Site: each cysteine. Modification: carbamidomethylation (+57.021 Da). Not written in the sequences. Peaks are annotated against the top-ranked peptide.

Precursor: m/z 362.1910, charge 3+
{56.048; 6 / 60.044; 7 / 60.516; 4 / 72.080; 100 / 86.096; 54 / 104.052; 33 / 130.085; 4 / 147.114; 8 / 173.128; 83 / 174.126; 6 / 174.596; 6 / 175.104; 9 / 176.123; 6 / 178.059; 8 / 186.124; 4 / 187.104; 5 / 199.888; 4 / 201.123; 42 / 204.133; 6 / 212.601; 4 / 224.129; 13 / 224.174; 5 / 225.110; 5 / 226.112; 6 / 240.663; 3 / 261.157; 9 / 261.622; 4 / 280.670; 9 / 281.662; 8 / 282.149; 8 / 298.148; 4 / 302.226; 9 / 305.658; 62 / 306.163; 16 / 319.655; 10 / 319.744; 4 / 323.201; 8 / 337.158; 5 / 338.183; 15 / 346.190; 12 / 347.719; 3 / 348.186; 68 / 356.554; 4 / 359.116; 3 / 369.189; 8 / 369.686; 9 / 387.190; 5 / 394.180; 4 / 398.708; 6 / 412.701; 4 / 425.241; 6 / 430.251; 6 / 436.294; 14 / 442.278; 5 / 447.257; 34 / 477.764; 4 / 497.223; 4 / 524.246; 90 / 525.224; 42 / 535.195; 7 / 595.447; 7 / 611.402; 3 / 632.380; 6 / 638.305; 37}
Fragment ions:
mz,ion
147.114,y(1)
204.133,y(2)
261.157,y(3)
348.186,y(4)
174.596,y(4) 2+
447.257,y(5)
224.129,y(5) 2+
280.670,y(6) 2+
525.224,b(6)
638.305,b(7)
319.655,b(7) 2+
369.189,b(8) 2+
412.701,b(9) 2+
130.085,y(1)-NH3
186.124,y(2)-H2O
187.104,y(2)-NH3
497.223,a(6)
337.158,int HAGA
60.044,immonium S
72.080,immonium V
86.096,immonium L/I
104.052,immonium M
Assignment: MGHAGAIVSGGK
Assignment confidence: confident, 99%
Not ruled out: nothing close
Modifications: none | Mass error: +1.5 ppm | Protein match: Succinyl-CoA ligase [ADP-forming] subunit alpha-1 (L484_007390, W9QCQ9) | Observed mass: 1083.551 Da

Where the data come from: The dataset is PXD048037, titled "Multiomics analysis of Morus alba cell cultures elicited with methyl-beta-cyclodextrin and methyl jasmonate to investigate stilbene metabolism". The sample was obtained from Morus alba. Sample conditions: material: suspension culture cells; extract: total protein, phenol extraction, tryptic digest; time: 72 h. Enzymatic digestion was performed using trypsin. These are CID spectra acquired on 6550 iFunnel Q-TOF LC/MS.